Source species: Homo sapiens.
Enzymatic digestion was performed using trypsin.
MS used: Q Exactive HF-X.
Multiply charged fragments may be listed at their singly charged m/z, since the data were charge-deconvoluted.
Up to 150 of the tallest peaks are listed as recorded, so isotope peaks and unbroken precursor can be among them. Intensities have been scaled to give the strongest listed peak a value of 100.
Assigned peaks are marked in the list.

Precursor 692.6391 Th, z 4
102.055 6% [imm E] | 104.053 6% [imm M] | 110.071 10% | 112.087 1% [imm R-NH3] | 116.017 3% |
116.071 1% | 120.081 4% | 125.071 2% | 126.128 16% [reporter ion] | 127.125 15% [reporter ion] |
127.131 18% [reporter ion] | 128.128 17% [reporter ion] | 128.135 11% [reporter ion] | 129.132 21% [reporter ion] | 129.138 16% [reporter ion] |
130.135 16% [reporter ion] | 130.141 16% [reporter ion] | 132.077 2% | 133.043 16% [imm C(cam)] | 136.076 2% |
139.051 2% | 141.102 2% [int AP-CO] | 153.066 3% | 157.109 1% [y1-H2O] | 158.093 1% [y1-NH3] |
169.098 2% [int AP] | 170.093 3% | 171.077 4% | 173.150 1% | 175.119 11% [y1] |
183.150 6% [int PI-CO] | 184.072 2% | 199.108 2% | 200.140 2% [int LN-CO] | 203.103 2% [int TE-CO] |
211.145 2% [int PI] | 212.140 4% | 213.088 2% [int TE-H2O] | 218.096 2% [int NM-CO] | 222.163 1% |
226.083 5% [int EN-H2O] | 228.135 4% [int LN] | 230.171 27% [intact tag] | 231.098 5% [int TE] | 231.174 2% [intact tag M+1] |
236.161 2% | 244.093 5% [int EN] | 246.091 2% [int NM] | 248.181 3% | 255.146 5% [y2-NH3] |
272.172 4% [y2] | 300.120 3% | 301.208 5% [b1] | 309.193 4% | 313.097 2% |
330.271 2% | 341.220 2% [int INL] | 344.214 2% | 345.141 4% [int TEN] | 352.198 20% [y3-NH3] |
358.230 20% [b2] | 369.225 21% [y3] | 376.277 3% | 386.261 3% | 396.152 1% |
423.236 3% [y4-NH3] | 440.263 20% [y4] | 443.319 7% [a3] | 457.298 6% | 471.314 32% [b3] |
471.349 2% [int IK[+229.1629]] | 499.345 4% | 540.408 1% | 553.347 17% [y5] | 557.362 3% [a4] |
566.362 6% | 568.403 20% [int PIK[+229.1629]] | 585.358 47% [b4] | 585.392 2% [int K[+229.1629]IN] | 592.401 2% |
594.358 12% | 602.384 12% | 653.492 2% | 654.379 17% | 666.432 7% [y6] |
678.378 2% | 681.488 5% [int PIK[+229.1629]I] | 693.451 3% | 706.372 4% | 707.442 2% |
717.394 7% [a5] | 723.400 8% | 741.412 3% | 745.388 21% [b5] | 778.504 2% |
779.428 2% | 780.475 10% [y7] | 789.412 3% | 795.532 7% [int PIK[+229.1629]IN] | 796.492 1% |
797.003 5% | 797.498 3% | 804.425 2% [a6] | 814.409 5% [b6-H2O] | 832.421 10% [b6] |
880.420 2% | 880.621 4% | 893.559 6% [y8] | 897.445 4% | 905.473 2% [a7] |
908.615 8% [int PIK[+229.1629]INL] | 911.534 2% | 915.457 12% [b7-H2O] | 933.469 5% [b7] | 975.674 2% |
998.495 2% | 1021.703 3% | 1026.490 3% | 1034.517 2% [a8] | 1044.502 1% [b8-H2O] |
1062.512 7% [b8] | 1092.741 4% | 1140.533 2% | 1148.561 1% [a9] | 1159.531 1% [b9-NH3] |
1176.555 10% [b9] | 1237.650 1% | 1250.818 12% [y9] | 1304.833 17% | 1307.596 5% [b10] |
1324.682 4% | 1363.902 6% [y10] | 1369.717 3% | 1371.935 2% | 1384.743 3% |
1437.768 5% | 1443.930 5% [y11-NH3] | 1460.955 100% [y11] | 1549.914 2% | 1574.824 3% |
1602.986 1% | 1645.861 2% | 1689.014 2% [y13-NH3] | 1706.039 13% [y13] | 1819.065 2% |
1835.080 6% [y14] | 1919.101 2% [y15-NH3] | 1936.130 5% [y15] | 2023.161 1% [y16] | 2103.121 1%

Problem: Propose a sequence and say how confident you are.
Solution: [+229.1629]-AGLNC[+57.0215]STENMPIK[+229.1629]INLIAPPR (high, 99%)

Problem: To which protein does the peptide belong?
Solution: Eukaryotic translation initiation factor 2 subunit 1 (EIF2S1, P05198), residues 214 to 234.

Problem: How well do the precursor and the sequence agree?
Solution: Calculation gives m/z 692.6395, hence an error of -0.6 ppm.

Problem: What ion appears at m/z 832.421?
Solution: The ion b6 gives the peak at m/z 832.421; it corresponds to the first 6 residues (AGLNCS), charge 1+.

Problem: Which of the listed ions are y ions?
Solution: y1, y2, y3, y4, y5, y6, y7, y8, y9, y10, y11, y13, y14, y15 and y16.